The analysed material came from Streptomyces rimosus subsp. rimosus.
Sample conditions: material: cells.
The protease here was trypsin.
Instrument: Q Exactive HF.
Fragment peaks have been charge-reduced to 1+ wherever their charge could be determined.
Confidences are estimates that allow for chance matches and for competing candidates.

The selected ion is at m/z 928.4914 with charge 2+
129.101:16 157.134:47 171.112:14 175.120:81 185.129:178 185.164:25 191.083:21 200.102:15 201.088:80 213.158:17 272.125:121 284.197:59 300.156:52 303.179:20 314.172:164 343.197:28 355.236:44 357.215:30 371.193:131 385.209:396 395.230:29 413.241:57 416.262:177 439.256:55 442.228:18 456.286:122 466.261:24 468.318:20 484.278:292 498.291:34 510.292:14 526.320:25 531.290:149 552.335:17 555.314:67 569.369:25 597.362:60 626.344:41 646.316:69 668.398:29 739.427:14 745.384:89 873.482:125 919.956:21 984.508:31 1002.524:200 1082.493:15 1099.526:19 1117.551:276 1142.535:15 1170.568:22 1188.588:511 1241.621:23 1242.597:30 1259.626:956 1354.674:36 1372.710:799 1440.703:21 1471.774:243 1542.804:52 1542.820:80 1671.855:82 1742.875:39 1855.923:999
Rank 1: LAEAVIAADEKVDDLQR [0.99]
Modifications: none; Formula: C79H134N22O29; Precursor error: -0.2 ppm; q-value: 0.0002; Organism: Streptomyces rimosus; Order not fixed by the main ion series: L1-A2
Ions assigned:
175.120	y1
303.179	y2
416.262	y3
531.290	y4
646.316	y5
745.384	y6
873.482	y7
1002.524	y8
1117.551	y9
1188.588	y10
1259.626	y11
1372.710	y12
1471.774	y13
1542.820	y14
1671.855	y15
185.129	b2
314.172	b3
385.209	b4
484.278	b5
597.362	b6
668.398	b7
984.508	y8-H2O
1170.568	y10-H2O
1241.621	y11-H2O
1242.597	y11-NH3
466.261	b5-H2O
157.134	a2
357.215	a4
456.286	a5
569.369	a6
171.112	internal AV
185.164	internal VI-CO
201.088	internal AE
213.158	internal VI
272.125	internal AEA
284.197	internal AVI
300.156	internal EAV
343.197	internal KVD
355.236	internal AVIA
371.193	internal AEAV
413.241	internal EAVI